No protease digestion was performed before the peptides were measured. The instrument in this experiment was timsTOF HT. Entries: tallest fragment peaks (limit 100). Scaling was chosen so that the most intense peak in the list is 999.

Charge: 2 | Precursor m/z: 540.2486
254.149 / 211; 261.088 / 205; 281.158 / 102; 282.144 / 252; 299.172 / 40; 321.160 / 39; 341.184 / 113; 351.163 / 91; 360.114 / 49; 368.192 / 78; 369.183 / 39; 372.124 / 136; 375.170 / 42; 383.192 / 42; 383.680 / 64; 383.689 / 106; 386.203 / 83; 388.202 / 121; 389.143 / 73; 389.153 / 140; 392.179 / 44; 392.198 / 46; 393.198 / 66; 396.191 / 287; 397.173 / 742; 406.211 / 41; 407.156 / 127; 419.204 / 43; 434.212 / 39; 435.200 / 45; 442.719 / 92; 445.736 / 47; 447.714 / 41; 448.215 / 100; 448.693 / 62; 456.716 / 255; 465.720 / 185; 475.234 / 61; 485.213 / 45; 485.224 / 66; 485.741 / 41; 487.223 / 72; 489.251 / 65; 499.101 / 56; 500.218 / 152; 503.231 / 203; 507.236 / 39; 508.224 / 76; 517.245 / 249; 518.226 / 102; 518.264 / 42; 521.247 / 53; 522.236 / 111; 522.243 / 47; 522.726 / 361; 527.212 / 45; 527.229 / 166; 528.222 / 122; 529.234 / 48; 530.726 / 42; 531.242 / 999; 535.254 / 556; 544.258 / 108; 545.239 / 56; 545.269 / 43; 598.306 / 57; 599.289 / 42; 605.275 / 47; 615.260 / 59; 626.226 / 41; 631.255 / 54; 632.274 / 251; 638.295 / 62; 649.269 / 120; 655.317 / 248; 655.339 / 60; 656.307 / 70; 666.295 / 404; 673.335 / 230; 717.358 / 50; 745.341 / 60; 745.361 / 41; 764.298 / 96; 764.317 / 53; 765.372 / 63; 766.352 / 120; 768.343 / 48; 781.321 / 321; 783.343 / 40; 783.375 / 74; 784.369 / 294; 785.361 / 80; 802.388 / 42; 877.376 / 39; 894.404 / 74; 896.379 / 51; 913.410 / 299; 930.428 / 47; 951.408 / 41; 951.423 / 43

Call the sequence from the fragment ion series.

The precursor appears at m/z 540.2486 with charge 2+; its neutral mass is 1078.483 Da.

y series, reading in from the C-terminus, initial value water plus a proton (19.018):
y? 407.156: +388.138 = an unresolved gap
y? 535.254: +128.098 = K
y? 666.295: +131.041 = M
y? 781.321: +115.026 = D
y? 894.404: +113.083 = L/I
y? 951.423: +57.019 = G
Step from the last y ion to MH+: 128.07 = Q

Stepping through the b ions from the N-terminus, beginning from a proton (1.007):
b? 299.172: +298.165 = an unresolved gap
b? 545.239: +246.067 = a gap (could be D + M, in either order)
b? 673.335: +128.096 = K
b? 930.428: +257.093 = a gap (could be E + Q, in either order)
Mass difference, last b ion to MH+ minus H2O: 131.05 = M

Sequence with mass gaps: QGLDMK[257.093]M. Each L may be isoleucine.

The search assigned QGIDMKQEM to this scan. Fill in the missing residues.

QE accounts for the 257.093 gap (calc. 257.101).
The whole peptide comes to 1078.479 Da, against 1078.483 measured.

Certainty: almost certain
Peak annotations:
y2-18	261.088
b3-18	281.158
b3-17	282.144
b3	299.172
int KQE-18	368.192
int DMK	375.170
int KQE	386.203
int MKQ	388.202
y3-18	389.153
b7-18(2+)	392.198
b4-18	396.191
b4-17	397.173
y3	407.156
b8-18(2+)	456.716
b8(2+)	465.720
int DMKQ	503.231
y4-18	517.245
y4-17	518.226
b5-18	527.229
parent-18(2+)	531.242
y4	535.254
b5	545.239
y5-17	649.269
b6-18	655.317
b6-17	656.307
y5	666.295
b6	673.335
y6-17	764.298
y6	781.321
b7-18	783.375
b7-17	784.369
y7-17	877.376
y7	894.404
b8-17	913.410
b8	930.428
y8	951.423